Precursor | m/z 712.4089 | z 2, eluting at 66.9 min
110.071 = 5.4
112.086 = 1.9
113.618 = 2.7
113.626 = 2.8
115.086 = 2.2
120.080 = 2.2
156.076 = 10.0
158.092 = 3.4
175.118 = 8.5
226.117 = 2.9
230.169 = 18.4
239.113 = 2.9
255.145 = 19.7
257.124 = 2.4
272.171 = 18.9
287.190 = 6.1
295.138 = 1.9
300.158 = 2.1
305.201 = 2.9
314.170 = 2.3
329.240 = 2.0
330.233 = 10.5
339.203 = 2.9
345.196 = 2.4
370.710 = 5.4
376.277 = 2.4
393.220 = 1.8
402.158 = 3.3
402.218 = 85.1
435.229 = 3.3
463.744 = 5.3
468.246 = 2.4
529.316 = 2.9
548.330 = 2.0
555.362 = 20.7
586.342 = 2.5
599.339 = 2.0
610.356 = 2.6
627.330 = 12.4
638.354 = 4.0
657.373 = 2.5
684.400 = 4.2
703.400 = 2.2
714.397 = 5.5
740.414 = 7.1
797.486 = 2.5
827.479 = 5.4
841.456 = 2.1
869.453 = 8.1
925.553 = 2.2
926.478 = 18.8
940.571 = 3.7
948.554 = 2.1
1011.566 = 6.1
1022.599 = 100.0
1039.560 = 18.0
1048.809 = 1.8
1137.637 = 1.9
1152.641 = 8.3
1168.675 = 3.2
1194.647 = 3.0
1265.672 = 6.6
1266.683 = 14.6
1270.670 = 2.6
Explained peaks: 175.118 = y(1) | 272.171 = y(2) | 555.362 = y(5) | 684.400 = y(6) | 797.486 = y(7) | 925.553 = y(8) | 1022.599 = y(9) | 1137.637 = y(10) | 287.190 = b(1) | 402.218 = b(2) | 627.330 = b(4) | 740.414 = b(5) | 869.453 = b(6) | 926.478 = b(7) | 1039.560 = b(8) | 1152.641 = b(9) | 158.092 = y(1)-NH3 | 255.145 = y(2)-NH3 | 841.456 = a(6) | 1011.566 = a(8) | 703.400 = precursor-H2O(2+) | 226.117 = PQ internal | 339.203 = PQL internal | 468.246 = PQLE internal | 638.354 = PQLEGL internal | 112.086 = immonium R-NH3 | 230.169 = cleaved tag
Shortlist:
#1 (tmt)-GDPQLEGLIPR	0.99
Modifications: a TMT 6/10/11-plex tag on the N-terminus; Formula: C60[13C]4H107N16[15N]O19; Theoretical neutral mass: 1422.8034 Da; Observed mass: 1422.803 Da

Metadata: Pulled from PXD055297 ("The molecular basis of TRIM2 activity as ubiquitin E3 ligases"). Species in the dataset: Homo sapiens and Mus musculus. Experimental condition: method: TMT isobaric labelling, high pH reversed-phase fractionation, nanoLC-MS/MS DDA; fraction: fraction 10. Enzyme: trypsin. Which fragmentation method? HCD.